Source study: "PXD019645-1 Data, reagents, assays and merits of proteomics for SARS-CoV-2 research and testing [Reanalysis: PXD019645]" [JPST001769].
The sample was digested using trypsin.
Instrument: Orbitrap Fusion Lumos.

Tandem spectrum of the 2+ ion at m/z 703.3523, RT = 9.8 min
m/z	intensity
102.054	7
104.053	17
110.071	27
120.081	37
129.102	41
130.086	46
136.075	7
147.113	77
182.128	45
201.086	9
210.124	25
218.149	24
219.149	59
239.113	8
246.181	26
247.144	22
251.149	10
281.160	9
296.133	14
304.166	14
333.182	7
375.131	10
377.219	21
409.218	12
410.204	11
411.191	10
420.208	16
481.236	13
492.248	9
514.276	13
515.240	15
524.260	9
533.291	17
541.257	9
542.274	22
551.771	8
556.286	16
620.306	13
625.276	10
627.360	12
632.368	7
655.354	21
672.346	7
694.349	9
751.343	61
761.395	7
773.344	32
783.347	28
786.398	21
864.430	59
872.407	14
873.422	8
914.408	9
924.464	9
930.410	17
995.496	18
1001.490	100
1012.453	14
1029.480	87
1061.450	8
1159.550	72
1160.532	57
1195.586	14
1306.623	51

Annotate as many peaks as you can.
| m/z | ion |
|---|---|
| 147.113 | y(1)+ +K |
| 246.181 | y(2)+ +V |
| 377.219 | y(3)+ +M |
| 492.248 | y(4)+ +D |
| 620.306 | y(5)+ +Q |
| 751.343 | y(6)+ +M |
| 864.430 | y(7)+ +L |
| 1001.490 | y(8)+ +H |
| 551.771 | y(9)++ +T |
| 1159.550 | y(10)+ +G |
| 1306.623 | y(11)+ +F |
| 247.144 | b(2)+ +VF |
| 304.166 | b(3)+ +G |
| 542.274 | b(5)+ +TH |
| 655.354 | b(6)+ +L |
| 786.398 | b(7)+ +M |
| 1029.480 | b(9)+ +QD |
| 515.240 | b(9)++ |
| 1160.532 | b(10)+ +M |
| 129.102 | y(1)-H2O+ |
| 130.086 | y(1)-NH3+ |
| 524.260 | b(5)-H2O+ |
| 1012.453 | b(9)-NH3+ |
| 219.149 | a(2)+ |
| 514.276 | a(5)+ |
| 627.360 | a(6)+ |
| 694.349 | precursor-H2O++ |
| 239.113 | TH internal |
| 251.149 | HL internal |
| 296.133 | GTH internal |
| 375.131 | MQD internal |
| 409.218 | GTHL internal |
| 104.053 | immonium M |
| 110.071 | immonium H |
| 120.081 | immonium F |

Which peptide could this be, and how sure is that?
- VFGTHLMQDMVK - 99%

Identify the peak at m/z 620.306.
That's y(5)+ at m/z 620.306, in other words the last 5 residues (QDMVK), charge 1+.

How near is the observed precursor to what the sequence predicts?
Calculated m/z: 703.3520; error: +0.5 ppm.

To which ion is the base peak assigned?
m/z 1001.490 is assigned as y(8)+, that is, the last 8 residues (HLMQDMVK), charge 1+.